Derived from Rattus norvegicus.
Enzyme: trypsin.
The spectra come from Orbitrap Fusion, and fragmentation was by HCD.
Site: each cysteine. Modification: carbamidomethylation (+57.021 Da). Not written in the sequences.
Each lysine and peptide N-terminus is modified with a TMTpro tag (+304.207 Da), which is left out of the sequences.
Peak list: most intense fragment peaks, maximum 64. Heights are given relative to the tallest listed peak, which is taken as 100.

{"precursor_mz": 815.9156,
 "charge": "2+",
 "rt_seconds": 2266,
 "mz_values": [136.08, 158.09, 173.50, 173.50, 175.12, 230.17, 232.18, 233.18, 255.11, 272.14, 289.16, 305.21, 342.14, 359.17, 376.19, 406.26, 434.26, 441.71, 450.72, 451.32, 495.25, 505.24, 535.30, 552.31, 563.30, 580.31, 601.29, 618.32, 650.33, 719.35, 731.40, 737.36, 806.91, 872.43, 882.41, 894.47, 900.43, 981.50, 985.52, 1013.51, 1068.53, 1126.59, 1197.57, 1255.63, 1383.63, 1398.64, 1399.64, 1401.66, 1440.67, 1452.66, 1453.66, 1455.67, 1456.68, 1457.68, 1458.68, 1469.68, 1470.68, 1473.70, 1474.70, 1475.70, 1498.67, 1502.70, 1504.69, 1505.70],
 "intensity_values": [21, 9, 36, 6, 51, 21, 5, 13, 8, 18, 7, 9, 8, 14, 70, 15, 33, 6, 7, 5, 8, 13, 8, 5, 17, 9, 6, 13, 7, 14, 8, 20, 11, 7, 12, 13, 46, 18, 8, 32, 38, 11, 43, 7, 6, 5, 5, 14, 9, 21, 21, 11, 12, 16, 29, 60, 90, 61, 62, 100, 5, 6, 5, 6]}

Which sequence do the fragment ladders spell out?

Precursor (2+) at m/z 815.9156: neutral mass 1629.817 Da.

Series: y; read from: C-terminus; start: water plus a proton (19.018):
y1 175.12: +156.10 = R
y2 289.16: +114.04 = N
y3 376.19: +87.03 = S
y4 505.24: +129.05 = E
y5 618.32: +113.08 = L/I
y6 731.40: +113.08 = L/I
y7 894.47: +163.07 = Y
y8 981.50: +87.03 = S
y9 1068.53: +87.03 = S
y10 1197.57: +129.04 = E
Gap from the last y ion to MH+: 433.25 = E with the terminal +304.21

b series, read from the N-terminus, starting from a proton (1.007):
b1 434.26: +433.25 = E with the terminal +304.21
b2 563.30: +129.04 = E
b3 650.33: +87.03 = S
b4 737.36: +87.03 = S
b5 900.43: +163.07 = Y
b6 1013.51: +113.08 = L/I
b7 1126.59: +113.08 = L/I
b8 1255.63: +129.04 = E
From the end of the b ladder to the whole peptide (MH+, less water): 357.18 = an unresolved gap

matched_peptide = EESSYLLESNR; calculated_mass = 1629.817 Da. The ladders do not distinguish L from I.

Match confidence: high, 99%
Explained peaks:
376.19: y3
175.12: y1
900.43: b5
1197.57: y10
1068.53: y9
434.26: b1
1013.51: b6
136.08: immonium Y
737.36: b4
272.14: y2-NH3
981.50: y8
563.30: b2
406.26: a1
719.35: b4-H2O
359.17: y3-NH3
894.47: y7
618.32: y5
505.24: y4
882.41: b5-H2O
1126.59: b7
806.91: precursor-H2O²⁺
158.09: y1-NH3
305.21: intact tag
731.40: y6
985.52: a6
535.30: a2
872.43: a5
650.33: b3
289.16: y2
1255.63: b8
601.29: y5-NH3